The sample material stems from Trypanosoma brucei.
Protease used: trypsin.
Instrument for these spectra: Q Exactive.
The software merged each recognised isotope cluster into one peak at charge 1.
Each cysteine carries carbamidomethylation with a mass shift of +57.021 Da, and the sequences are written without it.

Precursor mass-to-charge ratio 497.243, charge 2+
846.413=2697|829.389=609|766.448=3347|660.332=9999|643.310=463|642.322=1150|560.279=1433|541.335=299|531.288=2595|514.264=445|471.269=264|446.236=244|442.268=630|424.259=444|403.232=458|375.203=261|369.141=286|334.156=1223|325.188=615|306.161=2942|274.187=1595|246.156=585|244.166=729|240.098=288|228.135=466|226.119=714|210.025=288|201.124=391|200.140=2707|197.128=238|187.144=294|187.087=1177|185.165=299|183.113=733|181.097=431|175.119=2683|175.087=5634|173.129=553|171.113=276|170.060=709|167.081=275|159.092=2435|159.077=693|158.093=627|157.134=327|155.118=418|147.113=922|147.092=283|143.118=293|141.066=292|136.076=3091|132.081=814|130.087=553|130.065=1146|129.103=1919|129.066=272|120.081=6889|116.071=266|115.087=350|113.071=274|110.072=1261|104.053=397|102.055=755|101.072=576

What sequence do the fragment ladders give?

With a charge of 2+, the precursor at m/z 497.243 amounts to 992.471 Da as a neutral molecule.

The y ladder begins at 19.018 (water plus a proton) and is read from the C-terminus:
y1 175.119: +156.101 = R
y2 274.187: +99.068 = V
y3 403.232: +129.045 = E
y4 531.288: +128.056 = Q
y5 660.332: +129.044 = E
y6 846.413: +186.081 = W
Gap between the last y ion and the whole peptide (MH+): 147.07 = F

The matched peptide is FWEQEVR, calculated mass 992.472 Da.

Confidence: very strong
Assigned peaks: 175.12 y1, 274.19 y2, 403.23 y3, 531.29 y4, 660.33 y5, 846.41 y6, 334.16 b2, 158.09 y1-NH3, 514.26 y4-NH3, 642.32 y5-H2O, 643.31 y5-NH3, 829.39 y6-NH3, 306.16 a2, 101.07 Q immonium, 102.06 E immonium, 120.08 F immonium, 159.09 W immonium